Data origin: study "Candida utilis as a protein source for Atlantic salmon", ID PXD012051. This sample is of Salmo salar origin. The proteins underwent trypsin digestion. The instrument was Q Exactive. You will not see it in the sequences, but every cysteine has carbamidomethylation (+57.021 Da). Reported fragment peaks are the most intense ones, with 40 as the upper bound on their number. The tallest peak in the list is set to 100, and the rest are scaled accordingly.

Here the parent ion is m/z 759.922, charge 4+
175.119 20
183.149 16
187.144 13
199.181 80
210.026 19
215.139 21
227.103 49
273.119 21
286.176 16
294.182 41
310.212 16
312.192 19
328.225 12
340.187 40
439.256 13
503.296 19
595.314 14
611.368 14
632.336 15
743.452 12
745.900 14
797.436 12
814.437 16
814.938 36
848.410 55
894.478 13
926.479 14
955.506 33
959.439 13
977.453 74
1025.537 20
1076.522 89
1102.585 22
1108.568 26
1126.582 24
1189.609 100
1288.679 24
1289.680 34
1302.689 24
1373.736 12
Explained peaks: y1 +R 175.119; y4 +AKE 503.296; y5 +E 632.336; y7 +SE 848.410; y8 +E 977.453; y9 +V 1076.522; y10 +L 1189.609; y10 2+ 595.314; y11 +L 1302.689; y12 +A 1373.736; b3 +ILT 328.225; b8 2+ 439.256; y8-H2O 959.439; y23-H2O 2+ 1289.680; b3-H2O 310.212; a2 199.181; internal LT-CO 187.144; internal LT 215.139; internal TLA 286.176; internal TPL-H2O 294.182; internal TPL 312.192
Putative peptide: ILTLAVEHQFVTPLTALLVESEEAKER
Match confidence: 90%
Alternative assignments: none found
Modifications: none | Explained intensity: 62% | Cleavages seen: 11 of 26 | Measured neutral mass: 3035.659 Da | Order not shown by the fragments: I1-T3, L4-H8, Q9-T15, S21-E22, A24-E26
Likely interfering peptide: SGQFNLPEIVSFGTWHVVTR (3+, m/z 758.73): b3 273.119; y8 955.506; y9 1102.585; y11 1288.679